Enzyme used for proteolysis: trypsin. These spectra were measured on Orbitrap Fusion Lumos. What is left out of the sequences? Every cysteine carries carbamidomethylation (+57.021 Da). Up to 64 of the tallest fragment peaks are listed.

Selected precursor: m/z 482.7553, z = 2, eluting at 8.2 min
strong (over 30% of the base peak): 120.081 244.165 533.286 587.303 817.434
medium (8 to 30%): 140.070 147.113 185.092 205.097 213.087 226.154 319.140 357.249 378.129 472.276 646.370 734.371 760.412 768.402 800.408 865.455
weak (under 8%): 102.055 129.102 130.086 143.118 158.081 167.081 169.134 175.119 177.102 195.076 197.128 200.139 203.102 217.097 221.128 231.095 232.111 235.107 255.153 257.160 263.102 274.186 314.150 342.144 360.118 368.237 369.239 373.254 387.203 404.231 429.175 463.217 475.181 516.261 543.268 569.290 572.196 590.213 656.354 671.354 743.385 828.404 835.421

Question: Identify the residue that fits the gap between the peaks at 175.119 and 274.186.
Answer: The gap is 99.067, which matches valine (V), residue mass 99.068.

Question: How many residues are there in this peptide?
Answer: The peptide is 8 residues long.

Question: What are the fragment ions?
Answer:
mz,ion
120.081,immonium F
175.119,y1
177.102,a2
205.097,b2
257.160,y2-NH3
274.186,y2
319.140,b3
373.254,y3
516.261,y4-NH3
533.286,y4
646.370,y5
743.385,y6-NH3
760.412,y6
800.408,y7-NH3
817.434,y7

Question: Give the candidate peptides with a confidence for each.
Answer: FGNICVVR
Conf.: 0.99
Could also be: -

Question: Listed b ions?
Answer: b2 and b3.

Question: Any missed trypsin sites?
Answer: Zero.